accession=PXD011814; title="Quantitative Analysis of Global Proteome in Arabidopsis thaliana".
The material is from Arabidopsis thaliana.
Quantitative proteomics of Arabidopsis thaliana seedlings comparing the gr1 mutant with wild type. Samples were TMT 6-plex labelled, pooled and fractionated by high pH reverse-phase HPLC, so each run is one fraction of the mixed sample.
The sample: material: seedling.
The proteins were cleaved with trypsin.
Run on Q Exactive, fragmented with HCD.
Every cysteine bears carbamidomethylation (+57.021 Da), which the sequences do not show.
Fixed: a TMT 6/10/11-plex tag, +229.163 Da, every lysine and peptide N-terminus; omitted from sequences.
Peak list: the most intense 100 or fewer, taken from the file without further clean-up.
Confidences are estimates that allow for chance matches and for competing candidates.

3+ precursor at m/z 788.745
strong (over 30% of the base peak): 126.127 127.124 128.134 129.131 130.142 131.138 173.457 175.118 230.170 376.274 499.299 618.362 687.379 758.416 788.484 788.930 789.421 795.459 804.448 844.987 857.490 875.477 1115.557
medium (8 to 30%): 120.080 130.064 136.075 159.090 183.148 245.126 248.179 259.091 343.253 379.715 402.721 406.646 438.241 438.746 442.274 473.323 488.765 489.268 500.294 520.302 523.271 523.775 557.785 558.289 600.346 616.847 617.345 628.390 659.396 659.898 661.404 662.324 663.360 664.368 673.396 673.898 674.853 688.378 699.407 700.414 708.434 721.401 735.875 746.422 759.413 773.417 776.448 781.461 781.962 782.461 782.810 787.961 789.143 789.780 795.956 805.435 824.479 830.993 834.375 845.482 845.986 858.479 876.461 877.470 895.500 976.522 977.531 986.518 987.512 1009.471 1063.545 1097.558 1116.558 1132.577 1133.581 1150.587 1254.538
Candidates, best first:
1. TLSSWATSSVEEVASTGPGIR [0.98]
Chemical formula: C99[13C]4H167N26[15N]O36
Monoisotopic mass: 2363.2172 Da
Intensity explained: 43%
Bond coverage: 15 of 20
Neutral mass: 2363.213 Da
Termini: one end was not made by the enzyme
Residues whose order the peaks leave open: T1-S4, P18-I20
Interpreted peaks: y(1) at 175.118; y(4) at 442.274; y(5) at 499.299; y(6) at 600.346; y(7) at 687.379; y(8) at 758.416; y(8)^2+ at 379.715; y(9) at 857.490; y(10) at 986.518; y(11) at 1115.557; b(4) at 618.362; b(5) at 804.448; b(6) at 875.477; b(7) at 976.522; b(8) at 1063.545; b(9) at 1150.587; y(11)-H2O at 1097.558; b(9)-H2O at 1132.577; a(5) at 776.448; immonium W at 159.090; intact tag at 230.170; tag reporter at 126.127; tag reporter at 127.124; tag reporter at 128.134; tag reporter at 129.131; tag reporter at 130.142; tag reporter at 131.138; y(7) isotope at 688.378; y(8) isotope at 759.413; b(7) isotope at 977.531; y(11) isotope at 1116.558; b(9)-H2O isotope at 1133.581